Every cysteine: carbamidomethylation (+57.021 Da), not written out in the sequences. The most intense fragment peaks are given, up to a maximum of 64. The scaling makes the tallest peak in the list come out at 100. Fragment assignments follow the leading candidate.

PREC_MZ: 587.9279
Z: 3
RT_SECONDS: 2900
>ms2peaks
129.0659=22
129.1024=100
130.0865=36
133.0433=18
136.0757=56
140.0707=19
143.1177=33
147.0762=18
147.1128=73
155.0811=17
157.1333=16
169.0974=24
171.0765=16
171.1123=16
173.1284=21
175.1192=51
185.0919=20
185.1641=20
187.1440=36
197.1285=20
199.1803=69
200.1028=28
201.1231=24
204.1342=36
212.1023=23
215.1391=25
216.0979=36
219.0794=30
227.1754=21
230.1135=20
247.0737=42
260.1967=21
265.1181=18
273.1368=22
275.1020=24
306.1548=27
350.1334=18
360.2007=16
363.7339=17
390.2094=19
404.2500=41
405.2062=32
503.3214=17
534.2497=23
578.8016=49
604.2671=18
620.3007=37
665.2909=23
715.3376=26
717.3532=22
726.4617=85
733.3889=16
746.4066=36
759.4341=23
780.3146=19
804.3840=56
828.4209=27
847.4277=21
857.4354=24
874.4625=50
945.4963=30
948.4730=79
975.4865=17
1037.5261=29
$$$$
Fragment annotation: 147.11 is y1, 204.13 is y2, 405.21 is y4, 534.25 is y5, 665.29 is y6, 780.31 is y7, 129.10 is y1-H2O, 130.09 is y1-NH3, 133.04 is imm. C(cam)
Interpretation: FPAHLQQCDMESNGK (90%)
Modified residues: only the fixed ones
Molecular formula: C73H112N22O25S2
Theoretical neutral mass: 1760.7610 Da
Matched intensity: 18%
Backbone bonds with an ion: 6 of 14
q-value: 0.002
Measured neutral mass: 1760.762 Da
Order taken from the database: F1-C8, S12-N13

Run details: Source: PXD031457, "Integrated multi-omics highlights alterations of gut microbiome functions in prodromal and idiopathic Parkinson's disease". The sample: organism: human gut metagenome; material: feces. The proteins were cleaved with trypsin. Instrument of acquisition: Q Exactive HF.